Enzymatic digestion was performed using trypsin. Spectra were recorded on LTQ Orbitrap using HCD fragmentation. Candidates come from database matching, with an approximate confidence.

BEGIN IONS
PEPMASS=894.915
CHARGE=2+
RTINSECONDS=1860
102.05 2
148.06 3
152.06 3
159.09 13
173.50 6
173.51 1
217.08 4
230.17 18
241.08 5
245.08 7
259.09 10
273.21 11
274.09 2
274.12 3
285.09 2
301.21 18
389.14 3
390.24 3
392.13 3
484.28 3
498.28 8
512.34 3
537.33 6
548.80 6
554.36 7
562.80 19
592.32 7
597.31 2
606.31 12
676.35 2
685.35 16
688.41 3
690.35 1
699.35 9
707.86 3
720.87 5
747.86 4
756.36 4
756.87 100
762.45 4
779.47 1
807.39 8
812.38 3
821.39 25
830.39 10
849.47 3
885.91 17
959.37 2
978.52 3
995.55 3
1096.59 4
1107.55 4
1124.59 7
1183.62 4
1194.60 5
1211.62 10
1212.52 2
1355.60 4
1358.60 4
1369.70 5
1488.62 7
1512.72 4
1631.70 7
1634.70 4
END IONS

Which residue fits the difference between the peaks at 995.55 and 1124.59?
The separation is 129.04, consistent with glutamate (E) at residue mass 129.04.

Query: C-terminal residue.
It is glutamate (E).

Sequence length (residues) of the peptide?
13 residues in total.

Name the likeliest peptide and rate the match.
[TMT6plex]-APRPQSEESWDEE (99%)

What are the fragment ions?
Imm-E 102.05; y_1+ 148.06; Imm-W 159.09; internal SE 217.08; intact tag 230.17; internal DE 245.08; y_2-H2O+ 259.09; a_1+ 273.21; internal SW 274.12; b_1+ 301.21; internal SWD 389.14; y_3+ 392.13; b_7++ 498.28; b_3-NH3+ 537.33; b_3+ 554.36; b_8++ 562.80; b_9-H2O++ 597.31; b_9++ 606.31; b_10-H2O++ 690.35; b_10++ 699.35; b_11-H2O++ 747.86; b_11++ 756.87; b_5-NH3+ 762.45; b_5+ 779.47; b_12-H2O++ 812.38; b_12++ 821.39; b_6-NH3+ 849.47; p-H2O++ 885.91; b_7-NH3+ 978.52; b_7+ 995.55; a_8+ 1096.59; b_8-NH3+ 1107.55; b_8+ 1124.59; a_9+ 1183.62; b_9-NH3+ 1194.60; b_9+ 1211.62; y_12+ 1488.62; b_11+ 1512.72